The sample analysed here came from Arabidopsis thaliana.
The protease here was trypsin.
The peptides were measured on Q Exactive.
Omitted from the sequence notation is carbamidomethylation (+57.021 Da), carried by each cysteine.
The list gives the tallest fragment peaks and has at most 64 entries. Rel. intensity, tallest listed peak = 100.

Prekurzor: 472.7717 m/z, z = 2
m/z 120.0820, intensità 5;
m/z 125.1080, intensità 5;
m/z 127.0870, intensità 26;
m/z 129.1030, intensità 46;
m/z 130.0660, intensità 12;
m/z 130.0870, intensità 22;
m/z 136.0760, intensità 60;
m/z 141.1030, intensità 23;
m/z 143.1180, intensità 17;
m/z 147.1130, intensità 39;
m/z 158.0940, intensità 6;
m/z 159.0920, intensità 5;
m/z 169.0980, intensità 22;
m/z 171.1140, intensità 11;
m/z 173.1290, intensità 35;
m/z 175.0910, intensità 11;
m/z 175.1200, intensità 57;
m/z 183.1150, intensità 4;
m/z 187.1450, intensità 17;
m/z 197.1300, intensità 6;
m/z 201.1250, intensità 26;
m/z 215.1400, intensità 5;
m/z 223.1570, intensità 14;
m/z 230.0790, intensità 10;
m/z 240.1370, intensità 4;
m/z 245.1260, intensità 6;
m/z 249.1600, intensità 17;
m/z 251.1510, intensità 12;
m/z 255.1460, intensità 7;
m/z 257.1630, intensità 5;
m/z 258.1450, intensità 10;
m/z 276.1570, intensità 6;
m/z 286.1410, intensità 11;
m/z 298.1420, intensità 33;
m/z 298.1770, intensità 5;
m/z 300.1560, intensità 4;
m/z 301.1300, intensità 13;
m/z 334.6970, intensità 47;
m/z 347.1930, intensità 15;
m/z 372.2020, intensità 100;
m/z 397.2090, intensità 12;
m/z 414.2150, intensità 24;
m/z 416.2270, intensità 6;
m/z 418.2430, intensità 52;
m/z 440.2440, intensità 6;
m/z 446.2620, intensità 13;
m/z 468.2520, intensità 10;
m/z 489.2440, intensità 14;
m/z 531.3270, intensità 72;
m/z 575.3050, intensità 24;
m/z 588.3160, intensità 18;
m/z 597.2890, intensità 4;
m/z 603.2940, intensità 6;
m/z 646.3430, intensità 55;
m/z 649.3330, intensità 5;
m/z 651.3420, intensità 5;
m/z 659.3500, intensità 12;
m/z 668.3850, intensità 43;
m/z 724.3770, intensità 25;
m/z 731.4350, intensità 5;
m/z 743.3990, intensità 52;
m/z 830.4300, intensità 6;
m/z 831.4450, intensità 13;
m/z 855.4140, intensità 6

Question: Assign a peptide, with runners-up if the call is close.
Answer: IYHLGVSR
Assignment confidence: very high

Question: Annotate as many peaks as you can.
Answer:
ion	m/z
y1	175.1200
y4	418.2430
y5	531.3270
y6	668.3850
y6^2	334.6970
y7	831.4450
y7^2	416.2270
b3	414.2150
y1-NH3	158.0940
y2-NH3	245.1260
y5-H2O^2	257.1630
b4-H2O^2	255.1460
a2	249.1600
Imm-Y	136.0760